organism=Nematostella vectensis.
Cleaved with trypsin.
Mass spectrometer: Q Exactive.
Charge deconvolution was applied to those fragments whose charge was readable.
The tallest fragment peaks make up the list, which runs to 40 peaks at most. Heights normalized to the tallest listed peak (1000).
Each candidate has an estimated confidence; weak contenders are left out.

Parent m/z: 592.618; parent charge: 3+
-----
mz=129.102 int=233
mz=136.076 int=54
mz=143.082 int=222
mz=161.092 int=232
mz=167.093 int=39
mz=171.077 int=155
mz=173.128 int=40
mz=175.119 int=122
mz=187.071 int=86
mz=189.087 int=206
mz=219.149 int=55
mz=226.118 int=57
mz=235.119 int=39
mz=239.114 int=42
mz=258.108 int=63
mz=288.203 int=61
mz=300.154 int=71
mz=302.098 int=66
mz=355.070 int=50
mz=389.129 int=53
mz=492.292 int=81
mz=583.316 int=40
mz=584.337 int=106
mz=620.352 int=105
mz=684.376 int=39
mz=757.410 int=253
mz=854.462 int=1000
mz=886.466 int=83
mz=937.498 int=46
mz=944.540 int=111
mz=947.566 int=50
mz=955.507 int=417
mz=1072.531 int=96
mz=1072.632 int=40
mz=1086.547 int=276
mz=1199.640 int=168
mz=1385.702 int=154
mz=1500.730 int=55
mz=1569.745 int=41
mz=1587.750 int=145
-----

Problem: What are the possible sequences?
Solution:
- STSDGELMTPHQAFVR: 0.99

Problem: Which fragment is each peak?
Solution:
* 175.119 = y1
* 492.292 = y4
* 620.352 = y5
* 757.410 = y6
* 854.462 = y7
* 955.507 = y8
* 1086.547 = y9
* 1199.640 = y10
* 1385.702 = y12
* 1500.730 = y13
* 1587.750 = y14
* 189.087 = b2
* 937.498 = y8-H2O
* 1569.745 = y14-H2O
* 171.077 = b2-H2O
* 258.108 = b3-H2O
* 161.092 = a2
* 187.071 = int. GE
* 235.119 = int. PH
* 300.154 = int. GEL
* 302.098 = int. DGE
* 389.129 = int. SDGE

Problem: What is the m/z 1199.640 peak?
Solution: m/z 1199.640 is assigned as y10, that is, the last 10 residues (LMTPHQAFVR), charge 1+.

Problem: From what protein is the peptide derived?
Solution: Dolichyl-diphosphooligosaccharide--protein glycosyltransferase subunit 2 (NEMVEDRAFT_v1g245416, A7SI16), residues 442 to 457.